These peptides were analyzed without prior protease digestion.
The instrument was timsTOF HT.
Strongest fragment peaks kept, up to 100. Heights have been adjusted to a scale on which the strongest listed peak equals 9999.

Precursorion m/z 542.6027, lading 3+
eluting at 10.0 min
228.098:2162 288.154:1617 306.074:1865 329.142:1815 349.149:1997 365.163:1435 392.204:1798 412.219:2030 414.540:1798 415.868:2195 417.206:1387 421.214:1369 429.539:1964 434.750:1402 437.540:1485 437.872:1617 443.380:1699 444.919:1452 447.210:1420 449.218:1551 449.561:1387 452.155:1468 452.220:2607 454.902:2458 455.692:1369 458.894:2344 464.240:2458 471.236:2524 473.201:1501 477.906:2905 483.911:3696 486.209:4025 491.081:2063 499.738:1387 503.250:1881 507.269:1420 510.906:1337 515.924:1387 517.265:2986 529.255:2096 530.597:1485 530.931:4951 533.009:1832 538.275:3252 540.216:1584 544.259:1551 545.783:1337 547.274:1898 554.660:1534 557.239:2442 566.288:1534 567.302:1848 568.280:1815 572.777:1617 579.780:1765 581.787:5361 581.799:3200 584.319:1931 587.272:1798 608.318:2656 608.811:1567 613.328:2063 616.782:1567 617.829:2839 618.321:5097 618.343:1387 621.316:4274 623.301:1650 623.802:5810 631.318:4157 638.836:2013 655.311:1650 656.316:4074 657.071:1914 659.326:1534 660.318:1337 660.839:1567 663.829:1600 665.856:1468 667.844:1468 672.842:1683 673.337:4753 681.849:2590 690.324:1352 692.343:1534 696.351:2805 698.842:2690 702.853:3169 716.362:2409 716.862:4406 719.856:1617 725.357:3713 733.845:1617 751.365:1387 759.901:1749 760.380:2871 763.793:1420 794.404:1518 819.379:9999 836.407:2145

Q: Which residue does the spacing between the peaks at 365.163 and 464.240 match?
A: The residue matching the gap of 99.077 is valine (V), residue mass 99.068.

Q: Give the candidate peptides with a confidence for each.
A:
  NAYHAVYKQSVTSSA | 99%

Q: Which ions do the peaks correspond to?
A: 365.163 -> y4, 464.240 -> y5, 349.149 -> b3, 486.209 -> b4, 557.239 -> b5, 656.316 -> b6, 819.379 -> b7, 538.275 -> b9++, 581.787 -> b10++, 631.318 -> b11++, 681.849 -> b12++, 725.357 -> b13++, 540.216 -> b5-NH3, 529.255 -> b9-H2O++, 572.777 -> b10-H2O++, 672.842 -> b12-H2O++, 673.337 -> b12-NH3++, 716.362 -> b13-H2O++, 288.154 -> int SVT, 471.236 -> int YHAV